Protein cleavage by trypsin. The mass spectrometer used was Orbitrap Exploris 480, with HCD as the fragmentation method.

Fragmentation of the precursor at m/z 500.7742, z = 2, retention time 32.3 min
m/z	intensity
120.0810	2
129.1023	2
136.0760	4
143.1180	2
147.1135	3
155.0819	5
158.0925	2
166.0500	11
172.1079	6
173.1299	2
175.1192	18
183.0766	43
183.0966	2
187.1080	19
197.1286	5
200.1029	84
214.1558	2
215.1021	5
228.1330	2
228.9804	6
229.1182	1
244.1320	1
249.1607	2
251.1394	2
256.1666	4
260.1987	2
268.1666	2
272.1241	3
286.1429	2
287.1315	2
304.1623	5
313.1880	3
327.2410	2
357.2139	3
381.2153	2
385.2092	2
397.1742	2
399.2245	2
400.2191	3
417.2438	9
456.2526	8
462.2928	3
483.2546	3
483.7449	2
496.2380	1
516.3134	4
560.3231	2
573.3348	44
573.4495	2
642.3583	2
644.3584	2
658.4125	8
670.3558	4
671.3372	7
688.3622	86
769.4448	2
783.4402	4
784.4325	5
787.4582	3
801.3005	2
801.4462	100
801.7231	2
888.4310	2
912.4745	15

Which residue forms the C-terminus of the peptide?
That is arginine (R).

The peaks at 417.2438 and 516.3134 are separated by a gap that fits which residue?
The match is valine (V): gap 99.0696, residue mass 99.0684.

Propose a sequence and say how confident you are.
AQLDGVLER
Conf.: 0.99
Alternative assignments: none close

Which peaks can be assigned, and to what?
158.0925 = y(1)-NH3, 172.1079 = a(2), 175.1192 = y(1), 183.0766 = b(2)-NH3, 200.1029 = b(2), 229.1182 = internal LD, 272.1241 = internal DGV, 287.1315 = y(2)-NH3, 304.1623 = y(2), 313.1880 = b(3), 385.2092 = internal LDGV, 399.2245 = internal GVLE, 400.2191 = y(3)-NH3, 417.2438 = y(3), 456.2526 = y(8)-H2O(2+), 516.3134 = y(4), 573.3348 = y(5), 670.3558 = y(6)-H2O, 671.3372 = y(6)-NH3, 688.3622 = y(6), 783.4402 = y(7)-H2O, 801.4462 = y(7), 912.4745 = y(8)-NH3

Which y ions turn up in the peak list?
y1, y2, y3, y4, y5, y6 and y7.

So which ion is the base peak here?
m/z 801.4462: y(7), the last 7 residues (LDGVLER), charge 1+.

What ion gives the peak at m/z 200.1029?
The ion b(2) accounts for m/z 200.1029: the first 2 residues (AQ), charge 1+.

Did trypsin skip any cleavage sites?
No missed cleavages.